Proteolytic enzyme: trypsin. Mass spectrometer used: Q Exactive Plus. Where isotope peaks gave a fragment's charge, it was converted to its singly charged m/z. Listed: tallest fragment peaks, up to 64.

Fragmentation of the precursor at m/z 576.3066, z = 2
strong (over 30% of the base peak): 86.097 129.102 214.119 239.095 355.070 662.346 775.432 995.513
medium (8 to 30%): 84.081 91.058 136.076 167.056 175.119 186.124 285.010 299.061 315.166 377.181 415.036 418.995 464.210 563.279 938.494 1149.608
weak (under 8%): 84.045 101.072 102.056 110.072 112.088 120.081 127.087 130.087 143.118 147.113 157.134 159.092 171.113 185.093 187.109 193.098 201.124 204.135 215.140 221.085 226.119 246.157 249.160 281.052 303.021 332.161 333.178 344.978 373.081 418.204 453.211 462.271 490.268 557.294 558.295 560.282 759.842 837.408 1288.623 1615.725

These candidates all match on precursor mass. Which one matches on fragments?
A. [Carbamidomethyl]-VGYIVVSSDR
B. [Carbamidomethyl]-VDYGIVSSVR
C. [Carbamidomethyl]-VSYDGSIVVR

Answer: A, [Carbamidomethyl]-VGYIVVSSDR. Matches among the b and y ions: 10 for A, 2 for B and 2 for C.

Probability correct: 85%
Peak assignments: 86.097 -> imm. L/I | 112.088 -> imm. R-NH3 | 129.102 -> a1 | 136.076 -> imm. Y | 175.119 -> y1 | 186.124 -> a2 | 187.109 -> int VS | 214.119 -> b2 | 377.181 -> b3 | 462.271 -> a4 | 464.210 -> y4 | 490.268 -> b4 | 563.279 -> y5 | 662.346 -> y6 | 775.432 -> b7 | 938.494 -> y8 | 995.513 -> y9